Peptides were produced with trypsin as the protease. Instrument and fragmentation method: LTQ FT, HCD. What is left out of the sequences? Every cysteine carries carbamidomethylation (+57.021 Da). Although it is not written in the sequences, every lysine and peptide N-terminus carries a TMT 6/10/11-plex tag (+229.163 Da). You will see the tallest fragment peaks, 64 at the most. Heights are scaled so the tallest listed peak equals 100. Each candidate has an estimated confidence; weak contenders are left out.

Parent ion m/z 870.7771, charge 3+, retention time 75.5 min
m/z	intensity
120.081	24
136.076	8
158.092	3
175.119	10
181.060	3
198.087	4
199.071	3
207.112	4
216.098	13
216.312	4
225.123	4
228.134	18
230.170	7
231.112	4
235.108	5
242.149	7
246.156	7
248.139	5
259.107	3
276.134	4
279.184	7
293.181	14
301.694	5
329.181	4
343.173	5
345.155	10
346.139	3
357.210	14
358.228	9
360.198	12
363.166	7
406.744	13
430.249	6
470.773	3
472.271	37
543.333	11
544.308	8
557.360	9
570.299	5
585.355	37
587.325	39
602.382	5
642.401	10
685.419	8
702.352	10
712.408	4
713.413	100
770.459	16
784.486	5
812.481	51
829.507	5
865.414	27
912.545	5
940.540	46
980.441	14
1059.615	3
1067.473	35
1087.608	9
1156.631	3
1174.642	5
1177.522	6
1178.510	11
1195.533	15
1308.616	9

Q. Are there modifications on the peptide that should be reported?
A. No, nothing to report.

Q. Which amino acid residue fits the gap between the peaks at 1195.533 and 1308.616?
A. The residue matching the gap of 113.083 is leucine or isoleucine (L/I), residue mass 113.084.

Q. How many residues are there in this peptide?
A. The peptide has 20 residues.

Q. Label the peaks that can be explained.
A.
imm(F) 120.081
imm(Y) 136.076
y1-NH3+ 158.092
y1+ 175.119
int SQ-H2O 198.087
int FS-CO 207.112
int SQ 216.098
int NL 228.134
intact tag 230.170
int FS 235.108
int LQ 242.149
y2+ 246.156
int QF-CO 248.139
int QF 276.134
int SQL 329.181
y3-NH3+ 343.173
int QFS-H2O 345.155
b1+ 358.228
y3+ 360.198
int QFS 363.166
b2+ 472.271
a3+ 557.360
y5-NH3+ 570.299
b3+ 585.355
y5+ 587.325
a4+ 685.419
y6+ 702.352
b4+ 713.413
a5+ 784.486
b5+ 812.481
y7+ 865.414
a6+ 912.545
b6+ 940.540
y8+ 980.441
a7+ 1059.615
y9+ 1067.473
b7+ 1087.608
b8-H2O+ 1156.631
b8+ 1174.642
y10-H2O+ 1177.522
y10-NH3+ 1178.510
y10+ 1195.533
y11+ 1308.616

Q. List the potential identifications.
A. QNLQVQFSQLQSDYDNLNAR (0.99)

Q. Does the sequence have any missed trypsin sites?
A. No site was missed.

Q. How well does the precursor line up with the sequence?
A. By calculation the m/z is 870.7752, which means an error of +2.2 ppm.

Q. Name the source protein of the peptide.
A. Paramyosin (A0A286QYA2), residues 249 to 268.

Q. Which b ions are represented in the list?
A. b1, b2, b3, b4, b5, b6, b7 and b8.